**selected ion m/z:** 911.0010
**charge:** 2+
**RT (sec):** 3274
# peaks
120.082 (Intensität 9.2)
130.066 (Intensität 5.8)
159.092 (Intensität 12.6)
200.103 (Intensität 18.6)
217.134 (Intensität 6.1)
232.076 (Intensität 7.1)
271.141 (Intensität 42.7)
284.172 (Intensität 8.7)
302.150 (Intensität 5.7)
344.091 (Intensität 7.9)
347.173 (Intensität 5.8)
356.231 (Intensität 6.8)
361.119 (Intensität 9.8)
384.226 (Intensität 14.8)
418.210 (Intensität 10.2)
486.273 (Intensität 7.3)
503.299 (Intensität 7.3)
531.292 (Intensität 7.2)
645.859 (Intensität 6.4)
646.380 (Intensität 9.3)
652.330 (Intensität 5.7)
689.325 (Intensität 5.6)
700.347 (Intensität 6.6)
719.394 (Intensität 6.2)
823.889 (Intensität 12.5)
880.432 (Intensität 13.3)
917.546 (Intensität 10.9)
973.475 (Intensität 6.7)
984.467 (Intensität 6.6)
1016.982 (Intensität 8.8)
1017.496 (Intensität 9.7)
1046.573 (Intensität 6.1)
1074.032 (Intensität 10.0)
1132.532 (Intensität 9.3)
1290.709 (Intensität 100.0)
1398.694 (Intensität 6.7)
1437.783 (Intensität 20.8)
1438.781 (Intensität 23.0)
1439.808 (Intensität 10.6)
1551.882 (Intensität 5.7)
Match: AQALFPFEASLLTSVAR, probability 90%
Mods: none
Elemental formula: C84H133N21O24
Calculated monoisotopic mass: 1819.9832 Da
Error: +2.3 ppm
Backbone bonds with an ion: 6 of 16
Protein's organism: Homo sapiens
Neutral mass: 1819.987 Da
Order not shown by the fragments: A1-Q2, P6-F7, A9-R17
Ion assignments:
120.082  imm F
200.103  b2
271.141  b3
356.231  a4
384.226  b4
503.299  a5
531.292  b5
645.859  y12++
719.394  y13++
917.546  y9
1046.573  y10
1290.709  y12
1437.783  y13
1438.781  y13 13C

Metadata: Organism(s): Homo sapiens. Frag. method: HCD.